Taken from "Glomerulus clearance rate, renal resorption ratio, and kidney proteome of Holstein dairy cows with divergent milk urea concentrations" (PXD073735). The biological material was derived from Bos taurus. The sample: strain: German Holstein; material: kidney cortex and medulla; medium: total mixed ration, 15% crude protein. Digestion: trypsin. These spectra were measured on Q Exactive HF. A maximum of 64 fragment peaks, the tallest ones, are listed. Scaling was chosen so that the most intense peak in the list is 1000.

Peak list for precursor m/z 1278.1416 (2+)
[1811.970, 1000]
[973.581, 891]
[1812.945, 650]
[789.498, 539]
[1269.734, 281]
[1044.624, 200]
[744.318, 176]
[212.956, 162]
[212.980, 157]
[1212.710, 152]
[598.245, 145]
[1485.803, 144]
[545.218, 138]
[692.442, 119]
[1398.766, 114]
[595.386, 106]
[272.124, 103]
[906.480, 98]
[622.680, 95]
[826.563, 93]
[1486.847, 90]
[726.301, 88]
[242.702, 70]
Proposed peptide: AEAASDAQPSAASEGPAAPSPPPPLLR [90%]
Mods: none; Calculated monoisotopic mass: 2554.2663 Da; Precursor error: +0.9 ppm; Intensity explained: 77%; Protein match: Synaptic vesicle membrane protein VAT-1 homolog (VAT1, F1MUP9); Species: Bos taurus; Order taken from the database: A1-A3, A4-D6, A7-Q8, P9-A12, P16-A17, P19-S20, P23-R27
Peak assignments:
- b3, 272.124
- b6, 545.218
- y5, 595.386
- b7-H2O, 598.245
- y6, 692.442
- b8-H2O, 726.301
- b8, 744.318
- y7, 789.498
- y19++, 906.480
- y9, 973.581
- y10, 1044.624
- y12, 1212.710
- y13, 1269.734
- y14, 1398.766
- y15, 1485.803
- y19, 1811.970